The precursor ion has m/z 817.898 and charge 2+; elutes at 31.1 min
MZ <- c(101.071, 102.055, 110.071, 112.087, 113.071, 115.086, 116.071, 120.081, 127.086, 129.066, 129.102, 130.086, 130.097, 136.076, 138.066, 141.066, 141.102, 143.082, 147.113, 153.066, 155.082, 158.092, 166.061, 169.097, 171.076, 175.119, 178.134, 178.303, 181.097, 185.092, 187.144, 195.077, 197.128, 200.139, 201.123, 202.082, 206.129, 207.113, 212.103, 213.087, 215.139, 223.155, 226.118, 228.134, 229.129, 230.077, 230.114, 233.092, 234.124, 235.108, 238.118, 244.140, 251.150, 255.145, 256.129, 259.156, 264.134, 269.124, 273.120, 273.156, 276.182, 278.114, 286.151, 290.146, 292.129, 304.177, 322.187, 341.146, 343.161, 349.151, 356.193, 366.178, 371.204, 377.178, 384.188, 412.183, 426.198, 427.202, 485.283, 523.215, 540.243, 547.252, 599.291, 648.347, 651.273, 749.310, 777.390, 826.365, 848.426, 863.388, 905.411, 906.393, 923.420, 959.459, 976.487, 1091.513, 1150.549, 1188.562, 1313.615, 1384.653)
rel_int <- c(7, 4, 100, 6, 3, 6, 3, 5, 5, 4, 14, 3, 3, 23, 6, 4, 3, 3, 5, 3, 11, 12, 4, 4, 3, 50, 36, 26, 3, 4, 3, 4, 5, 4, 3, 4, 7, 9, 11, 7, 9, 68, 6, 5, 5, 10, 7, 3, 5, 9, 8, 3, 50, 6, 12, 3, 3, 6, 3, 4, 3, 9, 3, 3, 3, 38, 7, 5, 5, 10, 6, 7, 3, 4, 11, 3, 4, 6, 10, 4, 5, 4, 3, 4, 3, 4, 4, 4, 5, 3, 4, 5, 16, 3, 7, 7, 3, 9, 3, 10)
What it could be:
  HLAYNLPGTQYSDR, high, 99%
Molecular formula: C72H107N21O23; Theoretical neutral mass: 1633.7849 Da; Backbone bonds with an ion: 10 of 13; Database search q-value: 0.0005; Protein: Basement membrane-specific heparan sulfate proteoglycan core protein-like (O3P69_003489, A0AAW0UHW4); Organism: Scylla paramamosain; Measured neutral mass: 1633.781 Da
Labelled peaks: {"y1": 175.119, "y2": 290.146, "y3": 377.178, "y4": 540.243, "y7": 826.365, "y8": 923.420, "y10": 1150.549, "y11": 1313.615, "y12": 1384.653, "b2": 251.150, "b3": 322.187, "b5": 599.291, "y1-NH3": 158.092, "y2-NH3": 273.120, "y4-NH3": 523.215, "y5-NH3": 651.273, "y8-H2O": 905.411, "y8-NH3": 906.393, "b3-H2O": 304.177, "a2": 223.155, "internal-PG-CO": 127.086, "internal-PG": 155.082, "internal-NL-CO": 200.139, "internal-AY-CO": 207.113, "internal-TQ-H2O": 212.103, "internal-NL": 228.134, "internal-TQ": 230.114, "internal-AY": 235.108, "internal-PGT-H2O": 238.118, "internal-PGT": 256.129, "internal-QY-CO": 264.134, "internal-YN": 278.114, "internal-QY": 292.129, "internal-AYN": 349.151, "internal-PGTQ": 384.188, "internal-PGTQY": 547.252, "imm. Q": 101.071, "imm. H": 110.071, "imm. R-NH3": 112.087, "imm. Y": 136.076}

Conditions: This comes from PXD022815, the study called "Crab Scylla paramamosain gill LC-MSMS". The sample analysed here came from Scylla paramamosain. The peptides come from proteins digested with trypsin. The fragmentation method was HCD, and the measurements were made on Orbitrap Fusion Lumos.